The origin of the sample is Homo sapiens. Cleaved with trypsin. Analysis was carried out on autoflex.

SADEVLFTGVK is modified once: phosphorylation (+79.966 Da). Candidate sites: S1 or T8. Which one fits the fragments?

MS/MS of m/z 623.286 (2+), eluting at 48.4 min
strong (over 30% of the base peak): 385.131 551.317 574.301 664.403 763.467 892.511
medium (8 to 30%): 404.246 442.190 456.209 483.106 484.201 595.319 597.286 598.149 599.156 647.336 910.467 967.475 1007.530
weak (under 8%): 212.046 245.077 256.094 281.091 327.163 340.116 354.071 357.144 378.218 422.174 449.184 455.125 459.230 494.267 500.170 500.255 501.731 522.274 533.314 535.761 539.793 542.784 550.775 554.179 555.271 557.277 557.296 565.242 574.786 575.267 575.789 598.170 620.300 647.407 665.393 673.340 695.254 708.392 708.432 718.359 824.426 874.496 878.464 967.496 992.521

There is a fit between y_6 at 664.403, y_7 at 763.467 and y_8 at 892.511 and S1, and none between y_6 at 664.403, y_7 at 763.467 and y_8 at 892.511 and T8. Result: site S1, S[Phospho]ADEVLFTGVK.

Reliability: 99%
Ions assigned: 404.246 [y_4], 551.317 [y_5], 664.403 [y_6], 763.467 [y_7], 892.511 [y_8], 1007.530 [y_9], 539.793 [y_10^2+], 354.071 [b_3], 483.106 [b_4], 695.254 [b_6], 533.314 [y_5-18], 874.496 [y_8-18], 256.094 [b_3-98], 385.131 [b_4-98], 484.201 [b_5-98], 597.286 [b_6-98], 574.301 [p-98^2+], 245.077 [internal DE]